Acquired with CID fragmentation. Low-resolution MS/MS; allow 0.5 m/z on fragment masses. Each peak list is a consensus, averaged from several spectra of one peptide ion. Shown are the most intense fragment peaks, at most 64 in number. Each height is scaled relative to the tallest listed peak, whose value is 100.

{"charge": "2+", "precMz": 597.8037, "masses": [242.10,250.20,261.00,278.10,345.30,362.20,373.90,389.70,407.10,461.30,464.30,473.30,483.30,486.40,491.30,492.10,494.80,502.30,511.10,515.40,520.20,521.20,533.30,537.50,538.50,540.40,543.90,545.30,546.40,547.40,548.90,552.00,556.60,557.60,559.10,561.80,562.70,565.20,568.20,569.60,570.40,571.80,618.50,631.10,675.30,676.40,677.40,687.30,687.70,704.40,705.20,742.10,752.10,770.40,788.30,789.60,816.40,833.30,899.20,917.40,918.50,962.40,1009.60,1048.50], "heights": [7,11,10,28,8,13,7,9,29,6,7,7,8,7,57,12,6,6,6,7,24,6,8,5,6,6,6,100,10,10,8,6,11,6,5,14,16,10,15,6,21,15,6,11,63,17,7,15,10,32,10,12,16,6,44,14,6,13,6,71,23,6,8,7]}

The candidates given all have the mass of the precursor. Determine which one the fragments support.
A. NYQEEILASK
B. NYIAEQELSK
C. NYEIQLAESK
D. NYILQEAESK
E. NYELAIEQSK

The peptide is NYELAIEQSK (E).

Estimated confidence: 99%
Matched peaks: 917.40 = y8, 675.30 = y6, 491.30 = y4, 788.30 = y7, 704.40 = b6, 407.10 = b3, 278.10 = b2, 520.20 = b4, 918.50 = y8 M+1, 676.40 = y6 M+1, 687.30 = b6-NH3, 833.30 = b7, 362.20 = y3, 492.10 = y4 M+1, 250.20 = a2, 261.00 = b2-NH3, 1048.50 = b9, 816.40 = b7-NH3, 502.30 = b4-H2O, 521.20 = b4 M+1, 770.40 = y7-H2O